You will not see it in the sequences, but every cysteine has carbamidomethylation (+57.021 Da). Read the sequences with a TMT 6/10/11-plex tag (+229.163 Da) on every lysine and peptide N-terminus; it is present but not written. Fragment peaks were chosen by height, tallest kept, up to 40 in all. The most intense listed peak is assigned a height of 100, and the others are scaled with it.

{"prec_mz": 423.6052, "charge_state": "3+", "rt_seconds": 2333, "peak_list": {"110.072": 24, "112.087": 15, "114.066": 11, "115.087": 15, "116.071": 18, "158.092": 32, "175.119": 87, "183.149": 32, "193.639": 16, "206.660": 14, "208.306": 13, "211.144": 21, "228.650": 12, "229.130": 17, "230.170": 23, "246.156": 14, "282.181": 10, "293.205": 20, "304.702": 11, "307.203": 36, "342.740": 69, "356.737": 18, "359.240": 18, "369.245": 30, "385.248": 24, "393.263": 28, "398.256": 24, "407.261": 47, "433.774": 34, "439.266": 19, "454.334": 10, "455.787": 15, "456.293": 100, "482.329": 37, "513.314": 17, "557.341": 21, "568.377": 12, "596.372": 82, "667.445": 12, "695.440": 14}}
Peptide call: RLNVTPLAR
Confidence: 0.99
Mods: only the fixed ones
Molecular formula: C53[13C]4H102N17[15N]O14
Share of listed intensity explained: 66%
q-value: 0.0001
Source protein: Acetyl-CoA acetyltransferase, mitochondrial (ACAT1, P24752)
Protein's organism: Homo sapiens
Observed mass: 1267.794 Da
What each peak is:
| m/z | ion |
|---|---|
| 175.12 | y1+ +R |
| 246.16 | y2+ +A |
| 359.24 | y3+ +L |
| 456.29 | y4+ +P |
| 228.65 | y4++ |
| 557.34 | y5+ +T |
| 193.64 | b1++ +R |
| 307.20 | b3++ +LN |
| 356.74 | b4++ +V |
| 407.26 | b5++ +T |
| 455.79 | b6++ +P |
| 158.09 | y1-NH3+ |
| 229.13 | y2-NH3+ |
| 439.27 | y4-NH3+ |
| 482.33 | b2-NH3+ |
| 596.37 | b3-NH3+ |
| 695.44 | b4-NH3+ |
| 398.26 | b5-H2O++ |
| 183.15 | int(PL-CO) |
| 211.14 | int(PL) |
| 282.18 | int(PLA) |
| 112.09 | immonium R-NH3 |
| 230.17 | tag ion |

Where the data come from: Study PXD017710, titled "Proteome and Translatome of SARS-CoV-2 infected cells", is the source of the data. Material from Homo sapiens was analysed. The digestion used trypsin. MS instrument: Q Exactive HF | fragmentation: HCD.